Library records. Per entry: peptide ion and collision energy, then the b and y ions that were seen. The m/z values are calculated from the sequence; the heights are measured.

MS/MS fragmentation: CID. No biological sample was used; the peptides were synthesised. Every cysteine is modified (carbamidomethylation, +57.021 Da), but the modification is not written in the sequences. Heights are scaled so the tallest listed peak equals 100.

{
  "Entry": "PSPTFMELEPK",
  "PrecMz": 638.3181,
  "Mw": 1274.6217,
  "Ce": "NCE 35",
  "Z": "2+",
  "msms": [[185.092, 3, "b_2"], [244.166, 7, "y_2"], [282.145, 1, "b_3"], [308.171, 1, "y_5++"], [373.208, 2, "y_3"], [383.193, 1, "b_4"], [447.225, 1, "y_7++"], [486.292, 3, "y_4"], [497.749, 1, "y_8++"], [530.261, 2, "b_5"], [546.276, 100, "y_9++"], [589.792, 10, "y_10++"], [615.335, 5, "y_5"], [661.301, 2, "b_6"], [746.375, 7, "y_6"], [790.344, 2, "b_7"], [893.444, 8, "y_7"], [903.428, 4, "b_8"], [994.491, 3, "y_8"], [1032.471, 11, "b_9"], [1091.544, 49, "y_9"], [1129.523, 1, "b_10"], [1178.576, 4, "y_10"]]
}

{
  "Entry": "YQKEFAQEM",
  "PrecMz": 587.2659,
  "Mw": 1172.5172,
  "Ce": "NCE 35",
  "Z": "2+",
  "msms": [[275.137, 14, "b_4++"], [279.101, 15, "y_2"], [292.129, 48, "b_2"], [384.190, 1, "b_6++"], [407.159, 11, "y_3"], [420.224, 7, "b_3"], [448.219, 10, "b_7++"], [478.197, 17, "y_4"], [505.734, 5, "y_8++"], [512.740, 68, "b_8++"], [549.267, 19, "b_4"], [625.265, 9, "y_5"], [696.335, 30, "b_5"], [754.308, 12, "y_6"], [767.372, 30, "b_6"], [882.403, 100, "y_7"], [895.431, 55, "b_7"], [1010.461, 3, "y_8"], [1024.473, 14, "b_8"]]
}

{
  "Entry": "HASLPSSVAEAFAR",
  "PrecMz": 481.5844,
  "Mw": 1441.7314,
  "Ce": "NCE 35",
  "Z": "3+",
  "msms": [[175.119, 4, "y_1"], [205.113, 1, "b_4++"], [246.156, 15, "y_2"], [253.640, 1, "b_5++"], [296.135, 1, "b_3"], [297.156, 2, "y_5++"], [332.674, 18, "y_6++"], [340.672, 3, "b_7++"], [382.208, 10, "y_7++"], [390.206, 55, "b_8++"], [393.224, 48, "y_3"], [409.219, 4, "b_4"], [425.725, 100, "y_8++"], [464.262, 39, "y_4"], [490.246, 19, "b_10++"], [525.764, 79, "b_11++"], [574.309, 1, "y_11++"], [593.304, 60, "y_5"], [599.299, 27, "b_12++"], [634.817, 20, "b_13++"], [653.344, 1, "y_13++"], [664.341, 44, "y_6"], [680.336, 10, "b_7"], [763.410, 2, "y_7"], [779.405, 15, "b_8"], [850.442, 4, "y_8"], [979.484, 1, "b_10"], [1034.526, 1, "y_10"], [1050.521, 1, "b_11"]]
}

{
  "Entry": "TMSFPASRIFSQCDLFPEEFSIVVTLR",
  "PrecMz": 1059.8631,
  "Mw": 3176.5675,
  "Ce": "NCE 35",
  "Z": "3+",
  "msms": [[320.127, 1, "b_3"], [350.739, 1, "y_6++"], [389.251, 5, "y_3"], [394.255, 1, "y_7++"], [467.196, 1, "b_4"], [467.790, 1, "y_8++"], [488.319, 6, "y_4"], [532.311, 1, "y_9++"], [564.249, 1, "b_5"], [587.388, 11, "y_5"], [613.305, 1, "b_11++"], [635.286, 1, "b_6"], [645.359, 28, "y_11++"], [677.335, 1, "b_12++"], [700.472, 6, "y_6"], [718.893, 14, "y_12++"], [722.318, 1, "b_7"], [757.350, 3, "b_13++"], [775.435, 2, "y_13++"], [787.504, 10, "y_7"], [814.863, 4, "b_14++"], [871.405, 15, "b_15++"], [878.419, 2, "b_8"], [912.964, 2, "y_15++"], [934.572, 6, "y_8"], [944.940, 36, "b_16++"], [991.503, 4, "b_9"], [993.466, 4, "b_17++"], [1020.509, 8, "y_17++"], [1063.615, 4, "y_9"], [1094.043, 4, "y_18++"], [1122.509, 5, "b_19++"], [1138.571, 7, "b_10"], [1150.585, 1, "y_19++"], [1192.657, 5, "y_10"], [1196.043, 3, "b_20++"], [1225.603, 3, "b_11"], [1228.636, 2, "y_20++"], [1289.710, 100, "y_11"], [1307.670, 2, "y_22++"], [1345.635, 8, "b_23++"], [1353.662, 3, "b_12"], [1356.197, 7, "y_23++"], [1395.169, 3, "b_24++"], [1429.731, 1, "y_24++"], [1436.778, 17, "y_12"], [1445.693, 6, "b_25++"], [1473.247, 6, "y_25++"], [1513.693, 2, "b_13"], [1538.767, 1, "y_26++"], [1549.862, 2, "y_13"], [1628.720, 1, "b_14"], [1664.889, 1, "y_14"], [1741.804, 2, "b_15"], [1824.920, 1, "y_15"], [1888.872, 10, "b_16"]]
}

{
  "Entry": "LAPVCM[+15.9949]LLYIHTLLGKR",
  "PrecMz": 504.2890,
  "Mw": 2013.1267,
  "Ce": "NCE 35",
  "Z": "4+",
  "msms": [[152.111, 1, "y_2++"], [158.445, 5, "y_4+++"], [175.119, 4, "y_1"], [180.621, 1, "y_3++"], [185.128, 100, "b_2"], [237.163, 1, "y_4++"], [275.508, 2, "y_7+++"], [282.181, 4, "b_3"], [293.705, 1, "y_5++"], [303.214, 1, "y_2"], [313.203, 3, "y_8+++"], [344.229, 7, "y_6++"], [360.235, 4, "y_3"], [367.557, 27, "y_9+++"], [381.250, 5, "b_4"], [405.252, 12, "y_10+++"], [442.947, 11, "y_11+++"], [469.301, 38, "y_8++"], [473.319, 6, "y_4"], [491.959, 12, "y_12+++"], [541.280, 6, "b_5"], [545.302, 36, "y_13+++"], [586.404, 2, "y_5"], [607.374, 38, "y_10++"], [663.916, 27, "y_11++"], [664.349, 27, "b_11++"], [687.451, 3, "y_6"], [688.316, 19, "b_6"], [714.873, 2, "b_12++"], [737.434, 10, "y_12++"], [771.415, 1, "b_13++"], [801.400, 27, "b_7"], [817.449, 14, "y_13++"], [824.510, 1, "y_7"], [827.957, 1, "b_14++"], [856.467, 1, "b_15++"], [866.984, 1, "y_14++"], [914.484, 5, "b_8"], [915.510, 3, "y_15++"], [920.515, 1, "b_16++"], [937.594, 1, "y_8"], [1077.547, 1, "b_9"], [1100.657, 1, "y_9"]]
}